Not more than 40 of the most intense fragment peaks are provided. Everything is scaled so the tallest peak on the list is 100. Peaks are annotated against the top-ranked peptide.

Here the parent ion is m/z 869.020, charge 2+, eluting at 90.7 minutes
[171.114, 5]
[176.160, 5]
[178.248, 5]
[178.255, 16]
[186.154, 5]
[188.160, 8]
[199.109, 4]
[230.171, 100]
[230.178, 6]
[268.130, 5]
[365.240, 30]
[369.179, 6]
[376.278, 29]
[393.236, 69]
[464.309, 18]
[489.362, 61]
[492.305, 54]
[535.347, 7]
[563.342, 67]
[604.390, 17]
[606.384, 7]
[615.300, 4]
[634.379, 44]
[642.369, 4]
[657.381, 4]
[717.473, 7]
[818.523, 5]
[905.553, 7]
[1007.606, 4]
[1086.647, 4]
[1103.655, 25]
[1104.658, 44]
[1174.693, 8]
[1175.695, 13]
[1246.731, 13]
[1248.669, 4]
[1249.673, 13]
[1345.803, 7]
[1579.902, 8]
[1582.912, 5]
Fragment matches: [(171.114, "internal VA"), (199.109, "internal PT"), (230.171, "intact tag"), (365.240, "a1"), (376.278, "y1"), (393.236, "b1"), (464.309, "a2"), (489.362, "y2"), (492.305, "b2"), (535.347, "a3"), (563.342, "b3"), (604.390, "y3"), (606.384, "a4"), (615.300, "internal PTSTID"), (634.379, "b4"), (717.473, "y4"), (818.523, "y5"), (905.553, "y6"), (1103.655, "y8"), (1174.693, "y9"), (1248.669, "b10")]
Leading candidate: [TMT6plex]-YVAAPTSTIDLK[TMT6plex]
Match probability: 0.99
Modifications: a TMT 6/10/11-plex tag on the N-terminus and a TMT 6/10/11-plex tag on K12
Molecular formula: C74[13C]8H135N15[15N]2O23
Theoretical neutral mass: 1736.0126 Da
Protein match: Methylthioribose-1-phosphate isomerase (mtnA, B8FRM1)
Taxon: Desulfitobacterium hafniense
Precursor neutral mass: 1736.025 Da
Stretches of unproven order: P5-T6

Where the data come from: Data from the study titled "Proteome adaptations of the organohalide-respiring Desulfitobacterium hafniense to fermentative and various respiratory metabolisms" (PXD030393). Sampled organism(s): Desulfitobacterium hafniense DCB-2. Experimental condition: strain: DCB-2; material: cells; extract: OFF-Gel peptide fraction; fraction: 06. Digest: trypsin. Instrument and fragmentation method: Orbitrap Fusion Lumos, HCD.